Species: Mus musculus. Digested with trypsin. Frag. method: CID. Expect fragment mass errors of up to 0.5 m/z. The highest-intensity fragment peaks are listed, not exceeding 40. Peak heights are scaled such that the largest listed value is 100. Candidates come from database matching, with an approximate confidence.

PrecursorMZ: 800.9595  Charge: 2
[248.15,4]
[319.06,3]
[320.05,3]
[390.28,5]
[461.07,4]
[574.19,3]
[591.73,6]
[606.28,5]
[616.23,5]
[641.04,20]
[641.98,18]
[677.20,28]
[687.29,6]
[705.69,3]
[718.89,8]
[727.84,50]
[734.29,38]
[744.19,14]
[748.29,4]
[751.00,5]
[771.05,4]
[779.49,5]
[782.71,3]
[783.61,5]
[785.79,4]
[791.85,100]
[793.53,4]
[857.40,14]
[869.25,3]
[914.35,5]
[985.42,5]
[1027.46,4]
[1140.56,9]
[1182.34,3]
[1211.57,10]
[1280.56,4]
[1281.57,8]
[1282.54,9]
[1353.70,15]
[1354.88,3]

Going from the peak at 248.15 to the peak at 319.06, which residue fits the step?
The gap comes to 70.91. The residue that fits is alanine (A), residue mass 71.04.

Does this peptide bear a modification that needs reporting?
Yes, it carries a TMT 6/10/11-plex tag on the N-terminus.

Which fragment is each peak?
{"y2": 248.15, "y3": 319.06, "y5": 461.07, "y6": 574.19, "y11": 985.42, "b4": 616.23, "b6": 744.19, "b9": 1027.46, "b10": 1140.56, "b11": 1211.57, "b12": 1282.54, "b13": 1353.70, "y9 or b7": 857.40, "prec-18(2+)": 791.85, "b13 13C": 1354.88}

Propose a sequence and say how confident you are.
[+229.1629]-DLSAAGIGLLAAATQ - 99%

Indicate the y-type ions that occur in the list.
y2, y3, y5, y6 and y11.

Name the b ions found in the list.
b4, b6, b9, b10, b11, b12 and b13.

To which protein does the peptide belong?
Matrin-3 (Matr3, Q8K310), residues 20 to 34 (other genes whose proteins hold it: 1).

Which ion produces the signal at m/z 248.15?
The peak at m/z 248.15 comes from y2, that is, the last 2 residues (TQ), charge 1+.